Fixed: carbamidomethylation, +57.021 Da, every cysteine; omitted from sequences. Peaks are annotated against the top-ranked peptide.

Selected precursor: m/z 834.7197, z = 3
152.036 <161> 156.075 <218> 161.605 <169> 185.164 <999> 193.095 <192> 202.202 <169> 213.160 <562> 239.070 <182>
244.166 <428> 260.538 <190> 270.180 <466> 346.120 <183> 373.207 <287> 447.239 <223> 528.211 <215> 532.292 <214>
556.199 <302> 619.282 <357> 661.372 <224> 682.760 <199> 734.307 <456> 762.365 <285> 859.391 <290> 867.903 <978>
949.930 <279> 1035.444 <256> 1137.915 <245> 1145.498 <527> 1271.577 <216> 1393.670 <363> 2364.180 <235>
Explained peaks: 447.24 = y3, 619.28 = y5, 734.31 = y6, 1393.67 = y12, 867.90 = y15^2, 1035.44 = y18^2, 1145.50 = y20^2, 213.16 = b2, 270.18 = b3, 859.39 = y15-NH3^2, 185.16 = a2
Peptide candidates:
1) VIGYGDYPDEPYTGIKN[+0.9840]GDYHK (prob. 90%)
Modifications: deamidation on N17 | Formula: C114H160N26O38 | Calculated mass: 2501.1387 Da | Explained intensity: 54% | Bond coverage: 8 of 21 | Observed mass: 2501.137 Da | Order not fixed by the main ion series: V1-I2, G5-Y7, P8-E10, P11-K16, G18-D19, Y20-K22

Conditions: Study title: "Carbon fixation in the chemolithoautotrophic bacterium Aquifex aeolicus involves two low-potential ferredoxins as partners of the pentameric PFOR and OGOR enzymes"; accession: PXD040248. Origin (species): Aquifex aeolicus. Sample details: strain: VF5; material: cells; medium: SME mineral medium with thiosulfate under H2/CO2; time: late exponential phase; extract: total protein extract (5% SDS), S-Trap digestion. Proteins were cut into peptides with trypsin. The spectra come from Q Exactive, and fragmentation was by HCD.